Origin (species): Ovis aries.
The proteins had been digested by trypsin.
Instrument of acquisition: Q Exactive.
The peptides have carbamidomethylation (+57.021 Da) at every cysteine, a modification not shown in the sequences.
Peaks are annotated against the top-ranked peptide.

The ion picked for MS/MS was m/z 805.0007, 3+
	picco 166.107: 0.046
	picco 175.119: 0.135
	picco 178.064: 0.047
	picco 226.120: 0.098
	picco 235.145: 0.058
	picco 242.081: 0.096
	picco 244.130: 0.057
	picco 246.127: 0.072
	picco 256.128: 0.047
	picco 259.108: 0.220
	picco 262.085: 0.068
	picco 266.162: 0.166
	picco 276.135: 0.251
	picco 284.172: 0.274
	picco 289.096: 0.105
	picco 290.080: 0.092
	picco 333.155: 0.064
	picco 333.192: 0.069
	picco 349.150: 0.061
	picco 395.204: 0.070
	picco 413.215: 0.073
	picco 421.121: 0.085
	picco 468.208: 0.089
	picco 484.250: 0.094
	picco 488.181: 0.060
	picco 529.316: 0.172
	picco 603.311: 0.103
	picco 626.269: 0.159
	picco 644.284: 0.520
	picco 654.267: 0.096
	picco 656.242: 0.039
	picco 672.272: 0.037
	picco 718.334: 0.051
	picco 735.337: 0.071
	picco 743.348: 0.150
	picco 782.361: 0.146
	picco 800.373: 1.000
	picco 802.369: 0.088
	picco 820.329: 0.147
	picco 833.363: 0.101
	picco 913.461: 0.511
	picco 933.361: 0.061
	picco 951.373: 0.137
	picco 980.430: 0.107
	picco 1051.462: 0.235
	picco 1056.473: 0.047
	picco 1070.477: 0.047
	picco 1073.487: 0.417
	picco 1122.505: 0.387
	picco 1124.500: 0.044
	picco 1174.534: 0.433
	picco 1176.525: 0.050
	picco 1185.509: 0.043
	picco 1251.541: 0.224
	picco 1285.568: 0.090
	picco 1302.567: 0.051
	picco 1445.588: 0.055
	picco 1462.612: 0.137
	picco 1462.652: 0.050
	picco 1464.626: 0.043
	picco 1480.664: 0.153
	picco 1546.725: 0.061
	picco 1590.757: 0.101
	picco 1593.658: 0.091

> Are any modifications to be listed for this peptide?
No modification to report.

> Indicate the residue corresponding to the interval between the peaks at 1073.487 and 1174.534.
The two peaks differ by 101.047; this matches threonine (T), residue mass 101.048.

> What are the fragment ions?
284.172 y2 +HK | 413.215 y3 +E | 484.250 y4 +A | 644.284 y5 +C | 743.348 y6 +V | 800.373 y7 +G | 913.461 y8 +L | 1073.487 y9 +C | 1174.534 y10 +T | 1462.612 y12 +CQ | 1593.658 y13 +M | 276.135 b2 +FQ | 333.155 b3 +G | 820.329 b7 | 951.373 b8 +M | 266.162 y2-18 | 395.204 y3-18 | 626.269 y5-18 | 782.361 y7-18 | 1056.473 y9-17 | 1285.568 y11-17 | 1445.588 y12-17 | 259.108 b2-17 | 933.361 b8-18 | 256.128 int. GPT | 262.085 int. TC | 289.096 int. CQ | 290.080 int. CE | 421.121 int. CEM | 488.181 int. PTCE

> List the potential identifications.
  FQGPTCEMCQTCLGVCAEHK: very strong, 99%

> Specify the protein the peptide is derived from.
Integrin beta-1 (ITGB1, B0FYY4), residues 625 to 644 (other genes whose proteins hold it: 1).

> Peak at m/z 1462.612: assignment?
Ion: y12. m/z: 1462.612. Corresponds to the last 12 residues (CQTCLGVCAEHK), charge 1+.

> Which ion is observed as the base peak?
The peak at m/z 800.373 is the ion y7, which here means the last 7 residues (GVCAEHK), charge 1+.

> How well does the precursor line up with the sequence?
m/z calculated: 805.0002. Resulting error: +0.6 ppm.